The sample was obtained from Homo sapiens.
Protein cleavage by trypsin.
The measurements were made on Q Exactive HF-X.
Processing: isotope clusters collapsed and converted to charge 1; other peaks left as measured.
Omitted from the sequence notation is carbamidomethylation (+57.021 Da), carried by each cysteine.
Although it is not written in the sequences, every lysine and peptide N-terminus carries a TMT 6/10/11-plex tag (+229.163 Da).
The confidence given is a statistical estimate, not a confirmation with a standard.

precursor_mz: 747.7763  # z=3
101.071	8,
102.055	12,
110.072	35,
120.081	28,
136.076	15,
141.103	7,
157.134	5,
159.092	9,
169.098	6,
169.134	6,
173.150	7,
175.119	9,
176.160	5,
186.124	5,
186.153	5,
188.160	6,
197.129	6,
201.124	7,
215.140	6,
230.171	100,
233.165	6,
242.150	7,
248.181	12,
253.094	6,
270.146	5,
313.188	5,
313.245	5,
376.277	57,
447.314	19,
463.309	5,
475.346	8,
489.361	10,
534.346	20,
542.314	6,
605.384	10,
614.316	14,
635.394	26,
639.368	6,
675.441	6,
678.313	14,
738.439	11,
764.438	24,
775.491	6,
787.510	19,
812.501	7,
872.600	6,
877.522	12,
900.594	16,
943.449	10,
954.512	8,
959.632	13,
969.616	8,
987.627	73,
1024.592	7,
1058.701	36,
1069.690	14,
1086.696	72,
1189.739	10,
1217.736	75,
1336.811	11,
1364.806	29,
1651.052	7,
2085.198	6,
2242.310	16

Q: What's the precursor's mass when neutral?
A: 2240.307 Da. Working: subtract the proton mass 1.00728 from the m/z, then multiply by 3.

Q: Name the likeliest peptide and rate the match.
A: AKELSVMFIETSAK
How sure: very high

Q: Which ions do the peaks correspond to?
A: 102.055 (imm. E), 120.081 (imm. F), 201.124 (internal-LS), 230.171 (cleaved tag), 376.277 (y1), 447.314 (y2), 534.346 (y3), 635.394 (y4), 764.438 (y5), 787.510 (b3), 872.600 (a4), 877.522 (y6), 900.594 (b4), 959.632 (a5), 969.616 (b5-H2O), 987.627 (b5), 1024.592 (y7), 1058.701 (a6), 1086.696 (b6), 1189.739 (a7), 1217.736 (b7), 1336.811 (a8), 1364.806 (b8)

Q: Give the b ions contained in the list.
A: b3, b4, b5, b6, b7 and b8.

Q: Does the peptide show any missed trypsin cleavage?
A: Yes; the enzyme missed 1, after K2.

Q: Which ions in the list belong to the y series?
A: y1, y2, y3, y4, y5, y6 and y7.

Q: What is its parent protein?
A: Ras-related protein Rab-6B (RAB6B, Q9NRW1), residues 145 to 158.